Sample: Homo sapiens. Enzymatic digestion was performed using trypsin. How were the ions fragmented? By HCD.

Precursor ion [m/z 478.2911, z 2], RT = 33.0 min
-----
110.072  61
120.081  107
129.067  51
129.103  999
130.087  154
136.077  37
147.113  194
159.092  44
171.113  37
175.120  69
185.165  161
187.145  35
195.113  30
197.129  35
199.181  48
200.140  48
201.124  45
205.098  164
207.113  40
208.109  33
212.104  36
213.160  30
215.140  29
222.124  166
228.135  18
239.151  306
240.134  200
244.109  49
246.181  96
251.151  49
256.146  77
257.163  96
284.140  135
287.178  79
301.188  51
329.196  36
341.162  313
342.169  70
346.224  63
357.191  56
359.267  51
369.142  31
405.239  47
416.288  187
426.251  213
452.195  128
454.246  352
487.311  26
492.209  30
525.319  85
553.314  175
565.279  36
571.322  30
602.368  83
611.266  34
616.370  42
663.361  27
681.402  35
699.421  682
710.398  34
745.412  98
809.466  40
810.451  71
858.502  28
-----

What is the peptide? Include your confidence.
1. KQPWGLVK [firm, 99%]

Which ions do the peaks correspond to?
129.10  y_1-H2O
130.09  y_1-NH3
147.11  y_1
159.09  immonium W
239.15  b_2-H2O
240.13  b_2-NH3
246.18  y_2
257.16  b_2
341.16  int PWG
357.19  int WGL
359.27  y_3
405.24  b_7++
416.29  y_4
454.25  int PWGL
553.31  int PWGLV
602.37  y_5
699.42  y_6
710.40  b_6
809.47  b_7
810.45  y_7-NH3

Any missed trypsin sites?
1 in total, after K1.

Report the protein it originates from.
Protein Aster-B (GRAMD1B, Q3KR37), residues 506 to 513; it is shared, with other genes numbering 1.

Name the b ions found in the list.
b2, b6 and b7.

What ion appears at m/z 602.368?
It is y_5 at m/z 602.368: the last 5 residues (WGLVK), charge 1+.